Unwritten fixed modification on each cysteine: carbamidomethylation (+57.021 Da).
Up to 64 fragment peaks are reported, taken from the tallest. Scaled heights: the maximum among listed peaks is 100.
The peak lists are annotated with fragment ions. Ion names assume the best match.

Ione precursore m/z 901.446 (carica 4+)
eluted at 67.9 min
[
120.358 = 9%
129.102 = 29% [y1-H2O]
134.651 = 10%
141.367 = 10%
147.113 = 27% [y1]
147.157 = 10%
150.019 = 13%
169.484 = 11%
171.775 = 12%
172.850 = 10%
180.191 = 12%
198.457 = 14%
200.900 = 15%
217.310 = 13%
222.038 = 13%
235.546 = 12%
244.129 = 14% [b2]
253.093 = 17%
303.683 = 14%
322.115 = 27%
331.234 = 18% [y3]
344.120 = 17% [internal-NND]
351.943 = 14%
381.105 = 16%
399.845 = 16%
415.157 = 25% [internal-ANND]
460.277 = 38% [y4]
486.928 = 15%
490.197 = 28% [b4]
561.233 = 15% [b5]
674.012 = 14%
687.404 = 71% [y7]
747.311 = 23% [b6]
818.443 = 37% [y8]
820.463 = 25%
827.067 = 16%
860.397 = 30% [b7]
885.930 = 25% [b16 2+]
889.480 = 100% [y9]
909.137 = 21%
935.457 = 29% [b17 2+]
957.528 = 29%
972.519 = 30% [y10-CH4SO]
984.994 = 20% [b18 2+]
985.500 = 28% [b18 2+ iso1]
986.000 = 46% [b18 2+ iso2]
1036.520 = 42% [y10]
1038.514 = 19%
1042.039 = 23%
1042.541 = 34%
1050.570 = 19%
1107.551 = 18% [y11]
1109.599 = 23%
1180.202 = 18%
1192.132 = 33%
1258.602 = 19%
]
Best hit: DKMDAWLSGPNANKIEVVIANNDAM[Oxidation]AMGAVEALK (90%)
Modifications: oxidation on M25 | Bond coverage: 16 of 33 | Protein match: D-galactose/methyl-galactoside binding periplasmic protein MglB (mglB, P0AEE5) | Residues: 213-246 | Protein's organism: Escherichia coli | Order not fixed by the main ion series: D1-K2, M3-D4, S8-E16, I19-D23, G28-V30, A32-L33

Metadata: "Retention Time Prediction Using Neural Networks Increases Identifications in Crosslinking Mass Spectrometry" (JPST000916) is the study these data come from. The biological source of the sample is Escherichia coli. Conditions of this sample: material: Fanconi anaemia monoubiquitin ligase complex; extract: SCX fractionation; fraction: SCX 16. Digest: trypsin. Instrument of acquisition: Q Exactive.